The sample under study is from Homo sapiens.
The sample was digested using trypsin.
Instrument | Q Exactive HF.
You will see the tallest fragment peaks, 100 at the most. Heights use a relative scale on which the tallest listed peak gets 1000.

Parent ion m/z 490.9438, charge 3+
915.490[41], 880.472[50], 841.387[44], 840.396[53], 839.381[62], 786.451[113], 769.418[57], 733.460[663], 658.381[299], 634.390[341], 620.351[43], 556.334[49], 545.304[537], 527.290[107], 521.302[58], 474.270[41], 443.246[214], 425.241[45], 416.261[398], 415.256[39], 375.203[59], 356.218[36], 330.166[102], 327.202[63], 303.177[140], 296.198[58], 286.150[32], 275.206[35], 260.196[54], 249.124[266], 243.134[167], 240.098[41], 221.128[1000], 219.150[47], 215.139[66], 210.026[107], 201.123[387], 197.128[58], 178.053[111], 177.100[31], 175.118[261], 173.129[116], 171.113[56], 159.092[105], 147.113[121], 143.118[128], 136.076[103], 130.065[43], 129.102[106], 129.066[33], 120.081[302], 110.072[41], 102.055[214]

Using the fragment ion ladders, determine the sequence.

A neutral mass of 1469.810 Da follows from the precursor at m/z 490.9438 with charge 3+.

Stepping through the y ions from the C-terminus, beginning from water plus a proton (19.018):
y1 175.118: +156.100 = R
y2 303.177: +128.059 = Q
y3 416.261: +113.084 = L/I
y4 545.304: +129.043 = E
y5 658.381: +113.077 = L/I
y6 786.451: +128.070 = Q
y7 915.490: +129.039 = E
Subtract the last y ion from the whole peptide (MH+): 555.33 = a gap that this step does not resolve

The b series goes from the N-terminus, and its starting value is a proton (1.007):
b2 201.123: +200.116 = maybe L/I + S, or T + V; order not shown
b4 443.246: +242.123 = maybe E + L/I, or K + N; order not shown
b5 556.334: +113.088 = L/I

That gives (200.116 Da)(242.123 Da)LEQLELQR; these steps do not settle the rest. L is written for L/I.

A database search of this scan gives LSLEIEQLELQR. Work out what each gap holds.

200.116: LS, 200.116 by calculation
242.123: LE, 242.127 by calculation
Total: 1469.809 Da calculated, 1469.810 Da from the precursor.

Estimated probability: 99%
Peaks accounted for:
y1	175.118
y2	303.177
y3	416.261
y4	545.304
y5	658.381
y6	786.451
y7	915.490
b2	201.123
b4	443.246
b5	556.334
y2-NH3	286.150
y4-H2O	527.290
y6-NH3	769.418
b3-H2O	296.198
b4-H2O	425.241
a2	173.129
a4	415.256
internal-SLE	330.166
internal-LEI	356.218
imm E	102.055